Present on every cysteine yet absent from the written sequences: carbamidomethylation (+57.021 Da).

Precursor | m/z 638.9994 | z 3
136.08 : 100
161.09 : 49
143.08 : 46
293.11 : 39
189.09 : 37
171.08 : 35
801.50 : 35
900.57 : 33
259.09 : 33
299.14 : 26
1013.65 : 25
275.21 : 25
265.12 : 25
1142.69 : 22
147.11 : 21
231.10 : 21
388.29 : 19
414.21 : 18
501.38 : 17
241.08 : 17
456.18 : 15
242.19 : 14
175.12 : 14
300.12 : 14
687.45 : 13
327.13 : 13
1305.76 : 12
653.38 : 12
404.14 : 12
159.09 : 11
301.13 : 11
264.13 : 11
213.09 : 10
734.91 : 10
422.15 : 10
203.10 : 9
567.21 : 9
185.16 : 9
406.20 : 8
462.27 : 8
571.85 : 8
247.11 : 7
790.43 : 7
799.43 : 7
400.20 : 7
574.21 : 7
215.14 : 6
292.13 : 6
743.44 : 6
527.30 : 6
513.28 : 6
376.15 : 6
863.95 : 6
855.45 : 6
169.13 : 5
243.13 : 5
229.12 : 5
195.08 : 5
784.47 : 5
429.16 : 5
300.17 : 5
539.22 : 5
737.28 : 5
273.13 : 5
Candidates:
- STEEYYELVNWLLKK (firm, 99%)
Modified residues: none; Elemental formula: C90H135N19O27; Precursor error: -0.6 ppm; Bonds covered: 13 of 14; Protein match: Thiol:disulfide interchange protein (dsbA, B6ENZ4); Residues: 193-207; Organism: Aliivibrio salmonicida; Precursor neutral mass: 1913.976 Da; Residues the ladder does not order: S1-T2
Annotation: 136.08 [immonium Y] | 161.09 [a2] | 293.11 [EY internal] | 189.09 [b2] | 171.08 [b2-H2O] | 801.50 [y6] | 900.57 [y7] | 259.09 [EE internal] | 299.14 [YY-CO internal] | 1013.65 [y8] | 275.21 [y2] | 265.12 [EY-CO internal] | 1142.69 [y9] | 147.11 [y1] | 231.10 [TE internal] | 388.29 [y3] | 414.21 [NWL internal] | 501.38 [y4] | 241.08 [EE-H2O internal] | 456.18 [EYY internal] | 242.19 [LK internal] | 300.12 [b3-H2O] | 687.45 [y5] | 327.13 [YY internal] | 1305.76 [y10] | 653.38 [y10^2] | 404.14 [EEY-H2O internal] | 159.09 [immonium W] | 301.13 [NW internal] | 213.09 [TE-H2O internal] | 734.91 [y11^2] | 422.15 [EEY internal] | 203.10 [TE-CO internal] | 406.20 [YEL internal] | 571.85 [y9^2] | 790.43 [y12-H2O^2] | 799.43 [y12^2] | 400.20 [VNW internal] | 215.14 [EL-CO internal] | 527.30 [NWLL internal] | 513.28 [LVNW internal] | 863.95 [y13^2] | 243.13 [EL internal] | 784.47 [y6-NH3] | 429.16 [b4-H2O] | 300.17 [WL internal] | 273.13 [NW-CO internal]

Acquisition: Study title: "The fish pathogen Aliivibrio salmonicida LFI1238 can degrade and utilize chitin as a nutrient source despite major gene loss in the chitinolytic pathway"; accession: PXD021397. The sample derives from Aliivibrio salmonicida LFI1238. Protease for the digest: trypsin. Instrument: Q Exactive; fragmentation: HCD.